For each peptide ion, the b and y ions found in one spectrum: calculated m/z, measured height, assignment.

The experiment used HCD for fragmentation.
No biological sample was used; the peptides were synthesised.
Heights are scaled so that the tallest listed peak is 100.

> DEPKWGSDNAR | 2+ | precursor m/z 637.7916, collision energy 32
1. 175.119 6 [y1]
2. 245.077 9 [b2]
3. 246.156 1 [y2]
4. 342.130 2 [b3]
5. 357.166 1 [b6++]
6. 360.199 13 [y3]
7. 467.230 18 [y8++]
8. 470.225 1 [b4]
9. 475.226 3 [y4]
10. 515.757 98 [y9++]
11. 562.258 8 [y5]
12. 580.278 4 [y10++]
13. 619.279 62 [y6]
14. 656.304 6 [b5]
15. 713.325 1 [b6]
16. 805.359 100 [y7]
17. 915.384 2 [b8]
18. 933.454 12 [y8]
19. 1030.506 14 [y9]

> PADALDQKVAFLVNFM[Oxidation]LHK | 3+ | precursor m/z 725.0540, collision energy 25
1. 147.113 58 [y1]
2. 169.097 64 [b2]
3. 284.124 63 [b3]
4. 346.183 15 [y5++]
5. 355.161 34 [b4]
6. 468.245 46 [b5]
7. 469.751 46 [b9++]
8. 505.269 31 [b10++]
9. 509.281 19 [y8++]
10. 578.803 25 [b11++]
11. 582.815 22 [y9++]
12. 583.272 53 [b6]
13. 618.334 19 [y10++]
14. 635.346 62 [b12++]
15. 684.880 51 [b13++]
16. 691.360 32 [y5]
17. 711.331 32 [b7]
18. 795.945 50 [y13++]
19. 805.403 81 [y6]
20. 839.426 21 [b8]
21. 853.458 65 [y14++]
22. 904.471 77 [y7]
23. 910.000 60 [y15++]
24. 945.495 60 [b17++]
25. 945.519 60 [y16++]
26. 1003.032 100 [y17++]
27. 1017.555 35 [y8]
28. 1038.551 46 [y18++]
29. 1164.623 40 [y9]
30. 1235.661 27 [y10]

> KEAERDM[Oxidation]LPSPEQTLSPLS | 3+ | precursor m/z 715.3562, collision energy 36
1. 106.050 14 [y1]
2. 219.134 19 [y2]
3. 258.145 6 [b2]
4. 316.187 100 [y3]
5. 329.182 2 [b3]
6. 403.219 21 [y4]
7. 495.240 7 [b8++]
8. 543.766 4 [b9++]
9. 587.282 28 [b10++]
10. 635.808 6 [b11++]
11. 700.330 34 [b12++]
12. 729.353 5 [b6]
13. 764.359 31 [b13++]
14. 814.883 25 [b14++]
15. 871.425 9 [b15++]
16. 874.452 4 [y8]
17. 876.388 4 [b7]
18. 914.941 10 [b16++]
19. 989.472 13 [b8]
20. 1173.557 7 [b10]